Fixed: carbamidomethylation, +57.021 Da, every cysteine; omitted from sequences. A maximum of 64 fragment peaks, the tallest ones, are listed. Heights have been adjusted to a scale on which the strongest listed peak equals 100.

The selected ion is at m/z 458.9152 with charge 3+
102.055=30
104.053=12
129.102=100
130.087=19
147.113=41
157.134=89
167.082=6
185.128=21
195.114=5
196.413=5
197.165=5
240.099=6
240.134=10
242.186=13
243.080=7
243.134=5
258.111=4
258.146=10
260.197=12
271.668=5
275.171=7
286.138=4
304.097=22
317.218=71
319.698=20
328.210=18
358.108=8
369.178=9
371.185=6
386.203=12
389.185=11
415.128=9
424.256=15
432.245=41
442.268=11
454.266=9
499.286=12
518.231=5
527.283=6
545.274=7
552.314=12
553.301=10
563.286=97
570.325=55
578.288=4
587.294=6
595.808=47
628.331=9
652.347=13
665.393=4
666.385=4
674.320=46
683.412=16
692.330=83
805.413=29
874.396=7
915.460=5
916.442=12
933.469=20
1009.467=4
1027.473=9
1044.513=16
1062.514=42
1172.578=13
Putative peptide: ALKEQLEMDGLK
Probability: 0.99
Elemental formula: C59H103N15O20S; Calculated mass: 1373.7225 Da; Share of listed intensity explained: 84%; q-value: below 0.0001; Organism: Sordaria macrospora; Order taken from the database: none
Peak labels: 102.055 = imm(E), 104.053 = imm(M), 129.102 = y1-18, 130.087 = y1-17, 147.113 = y1, 157.134 = a2, 185.128 = b2, 240.099 = internal-EQ-18, 240.134 = internal-KE-18, 242.186 = y2-18, 243.134 = internal-LE, 258.111 = internal-EQ, 258.146 = internal-KE, 260.197 = y2, 286.138 = internal-DGL, 304.097 = internal-MDG, 317.218 = y3, 386.203 = internal-KEQ, 424.256 = b4-18, 432.245 = y4, 442.268 = b4, 499.286 = internal-LKEQ, 545.274 = y5-18, 552.314 = b5-18, 553.301 = b5-17, 563.286 = y5, 570.325 = b5, 587.294 = y10-17(2+), 595.808 = y10(2+), 652.347 = y11(2+), 665.393 = b6-18, 666.385 = b6-17, 674.320 = y6-18, 683.412 = b6, 692.330 = y6, 805.413 = y7, 915.460 = y8-18, 916.442 = y8-17, 933.469 = y8, 1062.514 = y9

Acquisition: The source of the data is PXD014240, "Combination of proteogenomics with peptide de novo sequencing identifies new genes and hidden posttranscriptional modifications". Sample from Sordaria macrospora. Digested with trypsin.